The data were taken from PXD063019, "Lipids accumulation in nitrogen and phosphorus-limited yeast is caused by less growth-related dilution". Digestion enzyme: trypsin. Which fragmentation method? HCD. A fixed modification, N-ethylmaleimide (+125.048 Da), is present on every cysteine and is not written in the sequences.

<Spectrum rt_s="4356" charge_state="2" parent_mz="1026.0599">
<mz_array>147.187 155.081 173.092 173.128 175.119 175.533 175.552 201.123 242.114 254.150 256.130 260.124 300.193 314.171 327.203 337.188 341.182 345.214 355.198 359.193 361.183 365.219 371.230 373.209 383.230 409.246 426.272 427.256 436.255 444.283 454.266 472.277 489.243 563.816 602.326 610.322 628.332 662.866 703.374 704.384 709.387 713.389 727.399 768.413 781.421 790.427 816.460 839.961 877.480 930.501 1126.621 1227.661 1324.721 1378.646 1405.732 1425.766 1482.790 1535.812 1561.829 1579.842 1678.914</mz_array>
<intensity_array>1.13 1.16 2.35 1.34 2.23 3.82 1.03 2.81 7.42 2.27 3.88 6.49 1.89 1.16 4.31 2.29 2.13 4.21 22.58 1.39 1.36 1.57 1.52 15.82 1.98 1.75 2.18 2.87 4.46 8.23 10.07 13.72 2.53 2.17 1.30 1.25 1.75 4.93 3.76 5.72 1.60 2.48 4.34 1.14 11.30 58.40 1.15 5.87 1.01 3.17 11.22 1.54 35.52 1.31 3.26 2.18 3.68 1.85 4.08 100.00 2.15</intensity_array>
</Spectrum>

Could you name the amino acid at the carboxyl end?
Arginine, symbol R.

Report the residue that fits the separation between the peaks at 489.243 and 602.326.
A gap of 113.083 fits leucine or isoleucine (L/I), residue mass 113.084.

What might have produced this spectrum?
TASLVPGTPTPVNITIQADR
Assignment confidence: secure
Other candidates: nothing close

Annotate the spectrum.
155.081 = b2-H2O | 173.092 = b2 | 173.128 = internal SL-CO | 175.119 = y1 | 201.123 = internal SL | 242.114 = b3-H2O | 254.150 = internal VPG | 256.130 = internal PGT | 260.124 = b3 | 300.193 = internal SLV | 327.203 = internal VNI | 345.214 = a4 | 355.198 = b4-H2O | 361.183 = y3 | 371.230 = internal ASLV | 373.209 = b4 | 444.283 = a5 | 454.266 = b5-H2O | 472.277 = b5 | 489.243 = y4 | 563.816 = y10++ | 602.326 = y5 | 662.866 = y12++ | 703.374 = y6 | 704.384 = y13-H2O++ | 709.387 = b8-H2O | 713.389 = y13++ | 727.399 = b8 | 781.421 = y15-H2O++ | 790.427 = y15++ | 816.460 = y7 | 839.961 = y16++ | 930.501 = y8 | 1126.621 = y10 | 1227.661 = y11 | 1324.721 = y12 | 1425.766 = y13 | 1482.790 = y14 | 1561.829 = y15-H2O | 1579.842 = y15 | 1678.914 = y16

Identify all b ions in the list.
b2, b3, b4, b5 and b8.

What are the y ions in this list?
y1, y3, y4, y5, y6, y7, y8, y10, y11, y12, y13, y14, y15 and y16.

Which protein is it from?
Large ribosomal subunit protein uL11m (AAT19DRAFT_10161, A0A2T0A002, Rhodotorula toruloides), residues 91 to 110 (not unique: other genes encoding it, 2).